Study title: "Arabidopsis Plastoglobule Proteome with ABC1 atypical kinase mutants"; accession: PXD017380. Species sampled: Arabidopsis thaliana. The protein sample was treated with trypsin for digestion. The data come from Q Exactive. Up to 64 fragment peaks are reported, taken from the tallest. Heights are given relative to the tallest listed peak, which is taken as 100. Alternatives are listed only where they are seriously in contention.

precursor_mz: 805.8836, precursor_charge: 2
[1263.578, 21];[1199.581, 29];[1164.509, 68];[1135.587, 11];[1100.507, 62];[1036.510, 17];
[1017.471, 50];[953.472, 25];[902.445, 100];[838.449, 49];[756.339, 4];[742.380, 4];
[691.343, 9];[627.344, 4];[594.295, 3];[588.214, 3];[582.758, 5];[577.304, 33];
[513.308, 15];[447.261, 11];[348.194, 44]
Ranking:
  SFLVM(+15.99)DPNNPM(+15.99)SVK (high, 90%)
Precursor error: +2.9 ppm
Backbone bonds with an ion: 6 of 13
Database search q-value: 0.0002
Residues whose order the peaks leave open: S1-L3, P7-N8, P10-K14
Labelled peaks: 577.30 -> y5; 691.34 -> y6; 902.45 -> y8; 1017.47 -> y9; 1164.51 -> y10; 582.76 -> y10++; 1263.58 -> y11; 348.19 -> b3; 447.26 -> b4; 594.30 -> b5; 513.31 -> y5-CH4SO; 838.45 -> y8-CH4SO; 953.47 -> y9-CH4SO; 1100.51 -> y10-CH4SO; 1199.58 -> y11-CH4SO; 742.38 -> b7-CH4SO